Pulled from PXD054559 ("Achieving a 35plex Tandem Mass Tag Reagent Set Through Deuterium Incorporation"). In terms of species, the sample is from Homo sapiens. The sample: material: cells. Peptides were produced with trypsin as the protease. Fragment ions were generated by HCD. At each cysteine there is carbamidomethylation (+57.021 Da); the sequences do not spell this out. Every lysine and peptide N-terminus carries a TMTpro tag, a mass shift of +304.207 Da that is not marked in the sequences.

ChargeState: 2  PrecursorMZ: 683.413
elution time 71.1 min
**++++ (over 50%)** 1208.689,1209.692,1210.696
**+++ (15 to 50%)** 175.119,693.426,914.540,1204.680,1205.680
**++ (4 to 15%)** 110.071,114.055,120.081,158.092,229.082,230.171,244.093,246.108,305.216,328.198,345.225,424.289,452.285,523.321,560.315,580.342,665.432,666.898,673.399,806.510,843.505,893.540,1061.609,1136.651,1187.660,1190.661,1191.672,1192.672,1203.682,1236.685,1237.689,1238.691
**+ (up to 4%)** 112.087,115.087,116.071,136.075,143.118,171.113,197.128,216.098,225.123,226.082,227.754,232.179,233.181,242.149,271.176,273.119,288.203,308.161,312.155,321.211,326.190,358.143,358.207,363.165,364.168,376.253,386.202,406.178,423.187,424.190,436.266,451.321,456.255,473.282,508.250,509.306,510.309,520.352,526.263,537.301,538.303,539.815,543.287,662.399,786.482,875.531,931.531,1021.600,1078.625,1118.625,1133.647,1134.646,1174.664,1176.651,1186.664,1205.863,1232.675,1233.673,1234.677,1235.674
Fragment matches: y1+ (175.12), y2+ (288.20), y3+ (345.23), y4+ (473.28), y5+ (560.32), y6+ (673.40), y7+ (786.48), y8+ (843.51), y9+ (914.54), b1+ (452.29), b2+ (523.32), b3+ (580.34), b4+ (693.43), b5+ (806.51), b6+ (893.54), b7+ (1021.60), b8+ (1078.63), y1-NH3+ (158.09), y2-NH3+ (271.18), y3-NH3+ (328.20), y4-NH3+ (456.26), y5-NH3+ (543.29), b6-H2O+ (875.53), a1+ (424.29), a4+ (665.43), int(AGI) (242.15), int(SQG) (273.12), int(LSQG) (386.20), R-NH3 immonium (112.09), F immonium (120.08), intact tag (305.22)
Peptide: FAGILSQGLR
Estimated probability: 99%
Lower-ranked matches: none found
Explained intensity: 27% | Bond coverage: 9 of 9 | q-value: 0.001 | Taxon: Homo sapiens